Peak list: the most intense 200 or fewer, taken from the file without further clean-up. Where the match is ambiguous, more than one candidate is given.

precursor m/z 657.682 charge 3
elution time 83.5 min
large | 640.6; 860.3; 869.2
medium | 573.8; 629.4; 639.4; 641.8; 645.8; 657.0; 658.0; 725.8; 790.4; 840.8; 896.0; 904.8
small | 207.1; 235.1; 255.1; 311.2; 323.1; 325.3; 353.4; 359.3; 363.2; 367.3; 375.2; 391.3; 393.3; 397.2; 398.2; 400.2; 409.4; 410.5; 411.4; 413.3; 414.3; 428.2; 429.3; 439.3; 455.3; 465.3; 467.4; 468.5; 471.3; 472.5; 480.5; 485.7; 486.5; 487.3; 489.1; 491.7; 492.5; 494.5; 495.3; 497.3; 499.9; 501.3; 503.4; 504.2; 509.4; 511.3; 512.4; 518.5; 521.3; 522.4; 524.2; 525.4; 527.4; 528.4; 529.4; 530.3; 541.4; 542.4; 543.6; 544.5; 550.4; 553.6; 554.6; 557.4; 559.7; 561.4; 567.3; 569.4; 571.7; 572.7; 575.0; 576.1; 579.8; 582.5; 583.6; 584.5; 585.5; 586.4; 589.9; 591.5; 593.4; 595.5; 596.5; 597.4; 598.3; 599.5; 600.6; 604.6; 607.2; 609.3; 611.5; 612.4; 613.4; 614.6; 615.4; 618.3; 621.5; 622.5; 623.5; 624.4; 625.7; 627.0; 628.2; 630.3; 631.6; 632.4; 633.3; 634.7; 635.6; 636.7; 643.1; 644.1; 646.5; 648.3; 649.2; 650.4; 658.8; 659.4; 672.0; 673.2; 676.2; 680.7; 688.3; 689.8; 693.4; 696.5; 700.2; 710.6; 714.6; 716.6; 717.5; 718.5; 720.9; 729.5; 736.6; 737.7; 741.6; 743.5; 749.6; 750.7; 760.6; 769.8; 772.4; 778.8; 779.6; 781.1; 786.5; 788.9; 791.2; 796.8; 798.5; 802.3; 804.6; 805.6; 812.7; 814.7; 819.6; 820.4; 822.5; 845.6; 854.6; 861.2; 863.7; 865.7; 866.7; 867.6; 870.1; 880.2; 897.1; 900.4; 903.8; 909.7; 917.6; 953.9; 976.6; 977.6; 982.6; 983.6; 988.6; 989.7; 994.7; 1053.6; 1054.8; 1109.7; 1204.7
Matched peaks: 207.1: a2, 235.1: b2, 635.6: y5, 718.5: y6-H2O, 736.6: y6, 737.7: y6 13C, 790.4: y13++, 860.3: y15-H2O++ or y15-NH3++, 869.2: y15++, 904.8: y16++
Interpretation: YAGTEVKLDEETYIIVK 99%
Modifications: none | Molecular formula: C90H143N19O30 | Calculated mass: 1970.0248 Da | Share of listed intensity explained: 29% | Bonds covered: 5 of 16 | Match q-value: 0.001 | Source protein: Co-chaperonin GroES (groES, A0A1M5YVV0) | Precursor neutral mass: 1970.024 Da | Order taken from the database: G3-T4, E5-E11, Y13-K17

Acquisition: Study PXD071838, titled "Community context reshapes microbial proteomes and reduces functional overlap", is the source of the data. The protease here was trypsin. Tandem mass spectra were obtained by CID. Low-resolution MS/MS; allow 0.5 m/z on fragment masses.